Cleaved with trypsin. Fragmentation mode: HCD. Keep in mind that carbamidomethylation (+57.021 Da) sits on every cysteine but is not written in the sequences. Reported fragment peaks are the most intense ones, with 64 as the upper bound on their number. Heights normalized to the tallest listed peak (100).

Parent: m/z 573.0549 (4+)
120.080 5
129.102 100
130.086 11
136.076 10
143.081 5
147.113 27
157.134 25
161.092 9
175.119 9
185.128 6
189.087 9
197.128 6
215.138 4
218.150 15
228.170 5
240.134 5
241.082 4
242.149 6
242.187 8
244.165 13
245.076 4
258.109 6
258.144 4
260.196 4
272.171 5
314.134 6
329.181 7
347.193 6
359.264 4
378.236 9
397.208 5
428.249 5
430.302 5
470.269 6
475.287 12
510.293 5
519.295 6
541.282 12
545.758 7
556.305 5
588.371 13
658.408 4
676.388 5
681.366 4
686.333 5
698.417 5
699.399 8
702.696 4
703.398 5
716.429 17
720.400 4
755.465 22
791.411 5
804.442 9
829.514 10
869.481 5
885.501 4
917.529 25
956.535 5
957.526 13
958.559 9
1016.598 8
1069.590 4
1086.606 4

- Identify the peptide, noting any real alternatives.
  ALKDEEKM[Oxidation]ELQEIQLKEAK, confident, 99%

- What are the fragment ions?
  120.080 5 unassigned
129.102 100 y1-18
130.086 11 y1-17
136.076 10 unassigned
143.081 5 unassigned
147.113 27 y1
157.134 25 a2
161.092 9 unassigned
175.119 9 unassigned
185.128 6 b2
189.087 9 unassigned
197.128 6 unassigned
215.138 4 unassigned
218.150 15 y2
228.170 5 unassigned
240.134 5 unassigned
241.082 4 unassigned
242.149 6 unassigned
242.187 8 unassigned
244.165 13 unassigned
245.076 4 unassigned
258.109 6 unassigned
258.144 4 unassigned
260.196 4 unassigned
272.171 5 unassigned
314.134 6 unassigned
329.181 7 y3-18
347.193 6 y3
359.264 4 unassigned
378.236 9 unassigned
397.208 5 unassigned
428.249 5 b4
430.302 5 unassigned
470.269 6 unassigned
475.287 12 y4
510.293 5 unassigned
519.295 6 unassigned
541.282 12 unassigned
545.758 7 b9^2+
556.305 5 unassigned
588.371 13 y5
658.408 4 unassigned
676.388 5 unassigned
681.366 4 unassigned
686.333 5 b6
698.417 5 y6-18
699.399 8 y6-17
702.696 4 unassigned
703.398 5 unassigned
716.429 17 y6
720.400 4 unassigned
755.465 22 unassigned
791.411 5 unassigned
804.442 9 unassigned
829.514 10 y7
869.481 5 unassigned
885.501 4 unassigned
917.529 25 unassigned
956.535 5 unassigned
957.526 13 unassigned
958.559 9 y8
1016.598 8 unassigned
1069.590 4 y9-17
1086.606 4 y9